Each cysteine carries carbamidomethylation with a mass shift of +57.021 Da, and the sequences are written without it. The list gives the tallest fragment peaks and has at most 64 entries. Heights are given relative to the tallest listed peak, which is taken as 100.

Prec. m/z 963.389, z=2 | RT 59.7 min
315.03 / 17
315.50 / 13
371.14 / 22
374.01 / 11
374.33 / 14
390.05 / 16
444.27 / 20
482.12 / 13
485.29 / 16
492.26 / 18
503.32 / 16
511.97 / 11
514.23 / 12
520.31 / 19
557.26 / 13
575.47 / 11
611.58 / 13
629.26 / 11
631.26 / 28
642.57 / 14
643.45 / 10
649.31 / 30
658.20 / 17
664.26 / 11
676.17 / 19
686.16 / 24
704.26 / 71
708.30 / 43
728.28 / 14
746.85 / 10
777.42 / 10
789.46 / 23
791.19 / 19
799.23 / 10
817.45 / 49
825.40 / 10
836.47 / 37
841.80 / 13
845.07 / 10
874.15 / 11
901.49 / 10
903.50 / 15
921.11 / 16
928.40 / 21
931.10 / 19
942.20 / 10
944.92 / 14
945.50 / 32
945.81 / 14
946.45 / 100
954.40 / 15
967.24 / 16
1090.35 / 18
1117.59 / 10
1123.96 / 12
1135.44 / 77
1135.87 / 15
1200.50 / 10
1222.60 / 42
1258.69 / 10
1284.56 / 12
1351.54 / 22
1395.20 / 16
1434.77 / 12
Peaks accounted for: 492.26 [y4]; 708.30 [y6]; 836.47 [y7]; 1135.44 [y10]; 1222.60 [y11]; 1351.54 [y12]; 841.80 [y15++]; 704.26 [b6]; 791.19 [b7]; 1090.35 [b10]; 557.26 [b5-H2O]; 686.16 [b6-H2O]; 1200.50 [b11-H2O]; 676.17 [a6 or y12++]; 954.40 [parent-H2O++]
Candidates:
1. GWSDEESPAMQSESTER - 0.99
Chemical formula: C77H116N22O34S
Theoretical neutral mass: 1924.7745 Da
Backbone bonds with an ion: 7 of 16
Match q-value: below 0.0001
Species: Prymnesium parvum
Order not shown by the fragments: G1-W2, S3-E5, P8-M10, S12-E13, S14-R17

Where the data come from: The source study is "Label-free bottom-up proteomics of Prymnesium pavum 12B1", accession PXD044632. Taxon: Prymnesium parvum. Recorded for this sample: strain: 12B1; material: lyophilized cell pellet; extract: tryptic peptides (urea/SDS lysate). Cleavage enzyme: trypsin. Instrument: Orbitrap Fusion; fragmentation: CID. Low-resolution MS/MS; allow 0.5 m/z on fragment masses.